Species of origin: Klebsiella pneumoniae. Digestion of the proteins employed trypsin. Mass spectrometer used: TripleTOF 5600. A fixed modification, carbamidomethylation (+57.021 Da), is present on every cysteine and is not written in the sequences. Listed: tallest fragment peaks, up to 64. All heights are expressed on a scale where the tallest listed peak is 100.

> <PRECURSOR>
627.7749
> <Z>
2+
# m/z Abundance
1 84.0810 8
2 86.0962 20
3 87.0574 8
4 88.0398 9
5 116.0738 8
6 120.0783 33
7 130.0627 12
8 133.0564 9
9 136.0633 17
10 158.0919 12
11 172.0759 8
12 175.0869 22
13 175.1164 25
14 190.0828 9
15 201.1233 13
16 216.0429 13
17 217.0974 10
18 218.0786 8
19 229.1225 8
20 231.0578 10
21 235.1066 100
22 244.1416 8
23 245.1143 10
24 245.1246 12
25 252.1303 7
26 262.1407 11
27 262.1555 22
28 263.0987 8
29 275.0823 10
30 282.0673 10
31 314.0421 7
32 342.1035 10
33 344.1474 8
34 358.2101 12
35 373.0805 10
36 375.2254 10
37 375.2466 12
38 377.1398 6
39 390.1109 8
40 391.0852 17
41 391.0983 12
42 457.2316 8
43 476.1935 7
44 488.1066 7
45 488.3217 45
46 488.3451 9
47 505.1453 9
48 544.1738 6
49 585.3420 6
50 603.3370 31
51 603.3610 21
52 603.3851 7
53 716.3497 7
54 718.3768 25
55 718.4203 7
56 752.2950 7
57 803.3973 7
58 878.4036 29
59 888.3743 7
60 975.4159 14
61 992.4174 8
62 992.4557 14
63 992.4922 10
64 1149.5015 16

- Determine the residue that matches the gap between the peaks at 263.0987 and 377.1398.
  For a gap of 114.0411, the match is asparagine (N), with residue mass 114.0429.

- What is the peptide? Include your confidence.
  {"DFNCDDIISR": "99%"}

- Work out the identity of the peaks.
  175.1164 is y1, 262.1555 is y2, 488.3217 is y4, 603.3370 is y5, 718.3768 is y6, 878.4036 is y7, 992.4557 is y8, 263.0987 is b2, 377.1398 is b3, 158.0919 is y1-NH3, 244.1416 is y2-H2O, 245.1246 is y2-NH3, 358.2101 is y3-NH3, 585.3420 is y5-H2O, 975.4159 is y8-NH3, 88.0398 is a1, 235.1066 is a2, 201.1233 is IS internal, 275.0823 is NC internal, 344.1474 is DDI internal, 390.1109 is NCD internal, 457.2316 is DDII internal, 86.0962 is L/I immonium, 120.0783 is F immonium

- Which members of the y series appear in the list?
  y1, y2, y4, y5, y6, y7 and y8.